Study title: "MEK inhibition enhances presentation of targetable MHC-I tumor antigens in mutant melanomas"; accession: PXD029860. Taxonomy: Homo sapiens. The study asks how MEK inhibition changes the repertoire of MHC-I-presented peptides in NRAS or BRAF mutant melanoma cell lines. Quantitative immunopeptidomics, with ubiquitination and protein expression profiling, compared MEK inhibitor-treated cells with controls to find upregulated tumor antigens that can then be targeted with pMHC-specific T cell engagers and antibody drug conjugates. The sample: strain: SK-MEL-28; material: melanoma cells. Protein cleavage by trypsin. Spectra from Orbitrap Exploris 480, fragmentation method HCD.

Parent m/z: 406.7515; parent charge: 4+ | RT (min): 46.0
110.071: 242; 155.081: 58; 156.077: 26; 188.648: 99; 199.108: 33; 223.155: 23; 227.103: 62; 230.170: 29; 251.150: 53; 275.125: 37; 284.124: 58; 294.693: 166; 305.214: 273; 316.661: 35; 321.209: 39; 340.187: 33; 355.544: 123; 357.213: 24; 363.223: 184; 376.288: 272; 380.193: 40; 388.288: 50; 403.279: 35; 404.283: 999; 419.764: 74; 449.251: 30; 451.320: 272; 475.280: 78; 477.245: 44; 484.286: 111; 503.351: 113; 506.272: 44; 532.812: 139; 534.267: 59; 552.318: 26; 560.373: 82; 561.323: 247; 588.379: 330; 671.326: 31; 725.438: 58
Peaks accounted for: 451.320 -> y(1) +K[+304.2071] | 588.379 -> y(2) +H | 294.693 -> y(2)(2+) | 725.438 -> y(3) +H | 363.223 -> y(3)(2+) | 419.764 -> y(4)(2+) +L | 484.286 -> y(5)(2+) +E | 532.812 -> y(6)(2+) +P | 355.544 -> y(6)(3+) | 561.323 -> y(7)(2+) +G | 404.283 -> b(1) +[+304.2071]-V | 503.351 -> b(2) +V | 560.373 -> b(3) +G | 475.280 -> y(5)-18(2+) | 552.318 -> y(7)-18(2+) | 376.288 -> a(1) | 155.081 -> int. GP | 199.108 -> int. PE-28 | 223.155 -> int. LH-28 | 227.103 -> int. PE | 251.150 -> int. LH | 275.125 -> int. HH | 284.124 -> int. GPE | 340.187 -> int. PEL | 380.193 -> int. ELH | 477.245 -> int. PELH | 110.071 -> immonium H | 305.214 -> tag ion
Likeliest peptide: [+304.2071]-VVGPELHHK[+304.2071], 99%
Modified residues: a TMTpro tag on the N-terminus and a TMTpro tag on K9 | Elemental formula: C62[13C]14H124N16[15N]4O18 | Monoisotopic mass: 1622.9754 Da | Explained intensity: 89% | Backbone bonds with an ion: 8 of 8 | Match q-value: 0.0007 | From protein: Plectin (PLEC, Q15149) | Protein's organism: Homo sapiens | Measured neutral mass: 1622.977 Da | Specificity: one end was not made by the enzyme | Stretches of unproven order: none